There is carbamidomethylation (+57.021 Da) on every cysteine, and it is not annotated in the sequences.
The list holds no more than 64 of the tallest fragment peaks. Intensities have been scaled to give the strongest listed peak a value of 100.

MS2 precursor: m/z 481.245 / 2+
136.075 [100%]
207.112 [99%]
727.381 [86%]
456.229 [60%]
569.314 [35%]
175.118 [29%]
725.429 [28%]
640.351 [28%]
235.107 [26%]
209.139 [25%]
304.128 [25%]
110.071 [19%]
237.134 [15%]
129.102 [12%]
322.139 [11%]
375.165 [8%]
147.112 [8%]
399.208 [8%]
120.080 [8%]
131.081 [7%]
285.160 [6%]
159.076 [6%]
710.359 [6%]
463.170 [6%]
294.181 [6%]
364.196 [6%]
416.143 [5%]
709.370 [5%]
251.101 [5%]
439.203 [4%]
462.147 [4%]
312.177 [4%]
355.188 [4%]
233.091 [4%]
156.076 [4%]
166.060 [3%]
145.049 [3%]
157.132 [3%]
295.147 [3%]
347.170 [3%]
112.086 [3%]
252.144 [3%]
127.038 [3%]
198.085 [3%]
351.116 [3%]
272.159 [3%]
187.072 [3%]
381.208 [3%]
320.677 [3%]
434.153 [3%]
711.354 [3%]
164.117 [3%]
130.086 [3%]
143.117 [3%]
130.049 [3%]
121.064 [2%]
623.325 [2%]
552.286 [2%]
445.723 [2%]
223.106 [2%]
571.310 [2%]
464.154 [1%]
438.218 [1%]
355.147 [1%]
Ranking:
- AYSALGSHR: firm, 99%
Mods: none
Labelled peaks: 110.071 = immonium H | 112.086 = immonium R-17 | 131.081 = internal SA-28 | 136.075 = immonium Y | 159.076 = internal SA | 175.118 = y1 | 207.112 = a2 | 223.106 = internal YS-28 | 233.091 = internal YS-18 | 235.107 = b2 | 251.101 = internal YS | 272.159 = internal SAL | 285.160 = y5^2 | 295.147 = y2-17 | 304.128 = b3-18 | 312.177 = y2 | 320.677 = y6^2 | 322.139 = b3 | 355.188 = y7-18^2 | 364.196 = y7^2 | 375.165 = b4-18 | 399.208 = y3 | 438.218 = y4-18 | 439.203 = y4-17 | 445.723 = y8^2 | 456.229 = y4 | 552.286 = y5-17 | 569.314 = y5 | 623.325 = y6-17 | 640.351 = y6 | 709.370 = y7-18 | 710.359 = y7-17 | 727.381 = y7

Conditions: Organism(s): Homo sapiens. Experimental condition: run type: fraction series; strain: MHCC97H; material: cells; health: hepatocellular carcinoma; method: Q Exactive, data-dependent LC-MS/MS. Note that fragmentation was by HCD.